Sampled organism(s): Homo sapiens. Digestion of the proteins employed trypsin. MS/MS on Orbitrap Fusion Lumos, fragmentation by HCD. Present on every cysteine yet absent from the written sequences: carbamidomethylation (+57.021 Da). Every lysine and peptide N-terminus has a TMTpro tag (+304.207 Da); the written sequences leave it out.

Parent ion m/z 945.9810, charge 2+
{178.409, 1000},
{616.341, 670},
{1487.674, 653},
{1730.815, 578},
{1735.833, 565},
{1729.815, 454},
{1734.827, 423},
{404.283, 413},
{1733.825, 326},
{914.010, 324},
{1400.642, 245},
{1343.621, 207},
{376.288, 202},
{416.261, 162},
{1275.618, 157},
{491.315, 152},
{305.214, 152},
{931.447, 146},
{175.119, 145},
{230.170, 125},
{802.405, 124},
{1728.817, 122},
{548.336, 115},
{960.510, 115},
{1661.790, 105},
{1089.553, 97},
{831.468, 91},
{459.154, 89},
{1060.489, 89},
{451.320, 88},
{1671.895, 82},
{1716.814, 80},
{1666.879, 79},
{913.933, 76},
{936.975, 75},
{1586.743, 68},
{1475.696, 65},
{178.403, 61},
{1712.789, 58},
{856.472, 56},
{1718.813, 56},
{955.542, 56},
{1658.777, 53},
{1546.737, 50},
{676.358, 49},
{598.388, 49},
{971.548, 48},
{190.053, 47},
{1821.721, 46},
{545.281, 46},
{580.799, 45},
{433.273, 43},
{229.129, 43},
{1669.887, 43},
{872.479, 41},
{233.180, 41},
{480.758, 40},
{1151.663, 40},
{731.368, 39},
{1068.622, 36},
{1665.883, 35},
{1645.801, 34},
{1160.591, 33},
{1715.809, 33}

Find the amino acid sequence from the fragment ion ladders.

The neutral mass is 1889.947 Da for the 2+ precursor at m/z 945.9810.

Starting from water plus a proton (19.018), the y series reads from the C-terminus:
y1 175.119: +156.101 = R
y 416.261: +241.142 = perhaps L/I + Q (order unknown)
y 616.341: +200.080 = perhaps A + E (order unknown)
y 731.368: +115.027 = D
y 802.405: +71.037 = A
y 931.447: +129.042 = E
y 1060.489: +129.042 = E
y 1343.621: +283.132 = perhaps P + W (order unknown)
y 1400.642: +57.021 = G
y 1487.674: +87.032 = S
Final y -> MH+: 403.28 = V with the terminal +304.21

Stepping through the b ions from the N-terminus, beginning from a proton (1.007):
b1 404.283: +403.276 = V with the terminal +304.21
b2 491.315: +87.032 = S
b3 548.336: +57.021 = G
b5 831.468: +283.132 = perhaps P + W (order unknown)
b6 960.510: +129.042 = E
b7 1089.553: +129.043 = E
b8 1160.591: +71.038 = A
b9 1275.618: +115.027 = D
b11 1475.696: +200.078 = perhaps A + E (order unknown)
b12 1546.737: +71.041 = A
b13 1645.801: +99.064 = V
From: last b ion; to: whole peptide (MH+ - H2O); difference: 227.14 = perhaps A + R, or L/I + N, or Q + V (order unknown)

Given the precursor mass, the b ion at 1645.801 and the y ion at 175.119 break bonds that are 71.04 apart: A

From these steps alone: VSG[283.132]EEAD[200.078]AVAR.

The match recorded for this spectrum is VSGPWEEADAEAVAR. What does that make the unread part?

The gap of 283.132 is PW, calculated 283.132.
The gap of 200.078 is AE, calculated 200.080.
Its calculated mass is 1889.944 Da, and the precursor gives 1889.947.

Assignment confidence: very strong
Labelled peaks:
y1 175.119
y2-NH3 229.129
whole tag 305.214
a1 376.288
b1 404.283
y4 416.261
b2 491.315
b3 548.336
y6 616.341
y7 731.368
y8 802.405
b5 831.468
y9 931.447
prec-H2O++ 936.975
b6 960.510
y10 1060.489
b7 1089.553
b8 1160.591
b9 1275.618
y12 1343.621
y13 1400.642
b11 1475.696
y14 1487.674
b12 1546.737
b13 1645.801